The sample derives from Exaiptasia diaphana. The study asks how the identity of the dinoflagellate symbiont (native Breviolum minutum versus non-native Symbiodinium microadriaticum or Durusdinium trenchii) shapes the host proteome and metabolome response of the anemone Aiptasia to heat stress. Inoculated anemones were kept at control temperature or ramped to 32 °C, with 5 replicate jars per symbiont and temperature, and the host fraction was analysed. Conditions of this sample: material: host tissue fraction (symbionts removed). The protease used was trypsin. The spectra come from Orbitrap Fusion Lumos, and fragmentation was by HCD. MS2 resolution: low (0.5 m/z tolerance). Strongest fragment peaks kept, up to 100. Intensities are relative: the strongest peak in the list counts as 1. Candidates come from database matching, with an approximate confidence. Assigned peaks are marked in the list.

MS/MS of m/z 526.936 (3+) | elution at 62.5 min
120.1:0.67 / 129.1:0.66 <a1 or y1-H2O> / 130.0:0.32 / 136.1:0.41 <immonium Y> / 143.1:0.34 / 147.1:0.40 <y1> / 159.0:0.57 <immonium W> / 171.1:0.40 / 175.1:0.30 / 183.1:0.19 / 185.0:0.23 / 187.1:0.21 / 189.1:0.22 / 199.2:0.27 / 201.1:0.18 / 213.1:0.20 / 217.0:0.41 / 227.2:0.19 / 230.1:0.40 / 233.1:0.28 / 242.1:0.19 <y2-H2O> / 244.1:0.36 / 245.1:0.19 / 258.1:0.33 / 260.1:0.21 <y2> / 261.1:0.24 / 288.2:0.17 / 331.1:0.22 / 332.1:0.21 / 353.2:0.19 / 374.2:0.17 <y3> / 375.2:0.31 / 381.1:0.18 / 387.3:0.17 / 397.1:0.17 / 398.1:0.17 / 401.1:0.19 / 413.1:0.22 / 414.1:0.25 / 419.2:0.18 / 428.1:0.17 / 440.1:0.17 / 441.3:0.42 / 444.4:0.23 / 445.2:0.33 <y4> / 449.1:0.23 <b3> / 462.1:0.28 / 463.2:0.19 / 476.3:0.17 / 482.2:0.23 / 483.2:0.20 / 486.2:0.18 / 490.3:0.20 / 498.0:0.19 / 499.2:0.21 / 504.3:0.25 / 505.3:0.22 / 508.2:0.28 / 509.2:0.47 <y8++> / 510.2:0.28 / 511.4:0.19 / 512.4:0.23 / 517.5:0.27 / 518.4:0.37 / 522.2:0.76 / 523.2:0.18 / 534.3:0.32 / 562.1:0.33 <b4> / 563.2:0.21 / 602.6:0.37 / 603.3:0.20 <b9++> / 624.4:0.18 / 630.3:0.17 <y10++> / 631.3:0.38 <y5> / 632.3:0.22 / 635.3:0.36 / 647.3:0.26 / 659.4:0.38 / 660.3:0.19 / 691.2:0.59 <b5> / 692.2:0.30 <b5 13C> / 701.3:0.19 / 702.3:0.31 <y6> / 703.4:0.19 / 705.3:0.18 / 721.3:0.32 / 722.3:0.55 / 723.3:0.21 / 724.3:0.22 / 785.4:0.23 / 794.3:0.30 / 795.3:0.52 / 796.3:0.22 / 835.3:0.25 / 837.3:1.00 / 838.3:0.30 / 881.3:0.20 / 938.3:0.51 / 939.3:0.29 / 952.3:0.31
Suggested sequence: RYELEE[+57.0215]AWANLK
Certainty: probable
Alternative assignments: -
Formula: C71H107N19O22 | Theoretical neutral mass: 1577.7838 Da | Matched intensity: 21% | Protein match: Spectrin alpha chain (A0A913XIN2) | Location: 1261-1272 | Species: Exaiptasia diaphana | Precursor neutral mass: 1577.786 Da | Order not fixed by the main ion series: R1-Y2